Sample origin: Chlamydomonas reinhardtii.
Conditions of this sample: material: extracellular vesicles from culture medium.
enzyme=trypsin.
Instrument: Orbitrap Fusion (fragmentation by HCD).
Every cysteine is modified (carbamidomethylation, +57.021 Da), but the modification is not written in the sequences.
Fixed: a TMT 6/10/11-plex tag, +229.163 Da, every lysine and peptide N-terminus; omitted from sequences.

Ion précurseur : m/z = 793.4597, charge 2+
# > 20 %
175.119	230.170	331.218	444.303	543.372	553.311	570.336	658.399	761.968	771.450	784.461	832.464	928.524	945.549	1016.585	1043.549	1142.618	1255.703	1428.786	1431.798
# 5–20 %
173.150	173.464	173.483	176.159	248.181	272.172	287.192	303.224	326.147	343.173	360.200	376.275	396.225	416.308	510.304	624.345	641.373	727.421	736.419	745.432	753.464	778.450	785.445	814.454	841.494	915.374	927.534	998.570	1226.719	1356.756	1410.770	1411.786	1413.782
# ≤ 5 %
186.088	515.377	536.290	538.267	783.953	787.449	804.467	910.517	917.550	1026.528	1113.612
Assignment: TLVDSSLAPLGQR
P(correct): 99%
Mods: only the fixed ones; Formula: C66[13C]4H121N18[15N]O22; Mass error: +0.7 ppm; Matched intensity: 71%; Backbone bonds with an ion: 10 of 12; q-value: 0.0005; Neutral mass: 1584.905 Da; Residues whose order the peaks leave open: P9-L10, G11-Q12
Identified fragments: 175.119 (y1), 186.088 (internal GQ), 230.170 (intact tag), 303.224 (a1), 331.218 (b1), 343.173 (y3-NH3), 360.200 (y3), 396.225 (internal PLGQ), 416.308 (a2), 444.303 (b2), 515.377 (a3), 543.372 (b3), 553.311 (y5-NH3), 570.336 (y5), 624.345 (y6-NH3), 641.373 (y6), 658.399 (b4), 727.421 (b5-H2O), 745.432 (b5), 784.461 (p-H2O^2+), 804.467 (a6), 814.454 (b6-H2O), 832.464 (b6), 841.494 (y8), 910.517 (y9-H2O), 917.550 (a7), 927.534 (b7-H2O), 928.524 (y9), 945.549 (b7), 998.570 (b8-H2O), 1016.585 (b8), 1026.528 (y10-NH3), 1043.549 (y10), 1142.618 (y11), 1226.719 (b10), 1255.703 (y12)